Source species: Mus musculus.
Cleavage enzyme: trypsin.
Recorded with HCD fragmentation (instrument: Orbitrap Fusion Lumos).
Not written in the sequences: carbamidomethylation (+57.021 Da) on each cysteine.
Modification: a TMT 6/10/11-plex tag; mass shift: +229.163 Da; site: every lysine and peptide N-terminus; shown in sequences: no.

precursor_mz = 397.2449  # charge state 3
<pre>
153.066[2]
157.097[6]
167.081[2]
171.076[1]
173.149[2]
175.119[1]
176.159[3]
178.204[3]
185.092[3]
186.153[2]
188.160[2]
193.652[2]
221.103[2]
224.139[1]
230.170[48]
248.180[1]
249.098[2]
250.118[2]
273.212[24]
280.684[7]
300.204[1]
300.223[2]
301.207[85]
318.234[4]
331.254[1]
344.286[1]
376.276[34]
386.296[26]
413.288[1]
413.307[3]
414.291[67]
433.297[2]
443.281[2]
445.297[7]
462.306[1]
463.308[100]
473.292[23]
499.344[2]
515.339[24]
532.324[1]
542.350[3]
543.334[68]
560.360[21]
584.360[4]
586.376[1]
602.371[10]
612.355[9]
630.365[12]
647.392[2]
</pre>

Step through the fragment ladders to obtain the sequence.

The precursor ion (m/z 397.2449, charge 3+) has a neutral mass of 1188.713 Da.

y ladder as read from the C-terminus, with water plus a proton (19.018) as the base:
y1 376.276: +357.258 = K(+229.16)
y2 463.308: +87.032 = S
y3 560.360: +97.052 = P
y4 647.392: +87.032 = S
Last y ion to whole peptide (MH+): 542.33 = a stretch of undetermined residues

The b ladder begins at 1.007 (a proton) and is read from the N-terminus:
b1 301.207: +300.200 = A with the terminal +229.16
b2 414.291: +113.084 = L/I
b3 543.334: +129.043 = E
b4 630.365: +87.031 = S
From the end of the b ladder to the whole peptide (MH+, less water): 541.34 = a stretch of undetermined residues

The peptide that matches is AIESPSK, with a calculated mass of 1188.712 Da. The mass differences alone cannot distinguish L from I.

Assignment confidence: 0.99
Ion assignments: int(SP-CO) at 157.097; int(SP-H2O) at 167.081; int(SP) at 185.092; intact tag at 230.170; a1 at 273.212; y3²⁺ at 280.684; b1 at 301.207; y1 at 376.276; a2 at 386.296; b2 at 414.291; y2-H2O at 445.297; y2 at 463.308; a3 at 515.339; y3-H2O at 542.350; b3 at 543.334; y3 at 560.360; a4 at 602.371; b4-H2O at 612.355; b4 at 630.365; y4 at 647.392